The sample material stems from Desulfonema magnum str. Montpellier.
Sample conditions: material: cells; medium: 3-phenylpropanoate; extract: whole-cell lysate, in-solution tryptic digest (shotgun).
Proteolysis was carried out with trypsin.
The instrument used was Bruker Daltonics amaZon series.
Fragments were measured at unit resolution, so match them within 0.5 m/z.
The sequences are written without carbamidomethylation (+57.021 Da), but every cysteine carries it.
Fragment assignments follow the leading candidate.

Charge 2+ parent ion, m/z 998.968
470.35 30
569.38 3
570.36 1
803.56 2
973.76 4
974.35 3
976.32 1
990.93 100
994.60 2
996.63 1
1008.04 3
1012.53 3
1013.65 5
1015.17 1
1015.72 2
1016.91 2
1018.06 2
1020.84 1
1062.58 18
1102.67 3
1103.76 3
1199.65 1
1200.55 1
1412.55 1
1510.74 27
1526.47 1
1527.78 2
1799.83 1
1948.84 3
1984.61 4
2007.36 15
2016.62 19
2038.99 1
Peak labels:
ion	m/z
y4	470.35
y5	569.38
y7	803.56
y10	1102.67
b13	1527.78
y9-H2O	1013.65
y11-H2O	1199.65
b9-NH3	1062.58
b13-NH3	1510.74
p-NH3^2	990.93
y5 13C	570.36
y10 13C	1103.76
Candidate: CVFELMDAIDSFVPEPK [very likely]
Modifications: only the fixed ones
Calculated monoisotopic mass: 1995.9322 Da
Protein: Elongation factor Tu (tuf, A0A975BGK9)
Organism: Desulfonema magnum
Neutral mass: 1995.921 Da
Order not shown by the fragments: C1-D7, A8-D10, S11-F12, P14-K17